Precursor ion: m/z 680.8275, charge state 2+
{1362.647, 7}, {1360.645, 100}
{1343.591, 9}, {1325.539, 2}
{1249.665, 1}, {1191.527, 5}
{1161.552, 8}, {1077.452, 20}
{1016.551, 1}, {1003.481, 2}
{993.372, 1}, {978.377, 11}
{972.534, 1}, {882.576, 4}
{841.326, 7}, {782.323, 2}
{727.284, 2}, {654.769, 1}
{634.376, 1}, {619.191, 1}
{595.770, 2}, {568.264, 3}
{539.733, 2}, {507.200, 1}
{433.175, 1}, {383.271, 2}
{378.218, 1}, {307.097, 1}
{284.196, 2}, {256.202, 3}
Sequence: [Carbamidomethyl]-LIVHNGYC[Carbamidomethyl]DGR
Confidence: moderate, 80%
Other contenders: nothing close
Ion assignments:
{1362.647, 7} "none", {1360.645, 100} "precursor"
{1343.591, 9} "none", {1325.539, 2} "none"
{1249.665, 1} "none", {1191.527, 5} "none"
{1161.552, 8} "none", {1077.452, 20} "y9"
{1016.551, 1} "none", {1003.481, 2} "none"
{993.372, 1} "none", {978.377, 11} "y8"
{972.534, 1} "none", {882.576, 4} "none"
{841.326, 7} "y7", {782.323, 2} "none"
{727.284, 2} "y6", {654.769, 1} "none"
{634.376, 1} "b5", {619.191, 1} "none"
{595.770, 2} "y10++", {568.264, 3} "none"
{539.733, 2} "none", {507.200, 1} "y4"
{433.175, 1} "none", {383.271, 2} "b3"
{378.218, 1} "none", {307.097, 1} "none"
{284.196, 2} "b2", {256.202, 3} "a2"

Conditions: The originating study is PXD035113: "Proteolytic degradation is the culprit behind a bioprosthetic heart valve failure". Biological source: Homo sapiens. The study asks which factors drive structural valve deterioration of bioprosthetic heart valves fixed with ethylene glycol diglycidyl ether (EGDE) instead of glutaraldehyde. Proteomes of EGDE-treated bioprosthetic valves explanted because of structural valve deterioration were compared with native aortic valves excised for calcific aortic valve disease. Digest: trypsin. Spectra from maXis.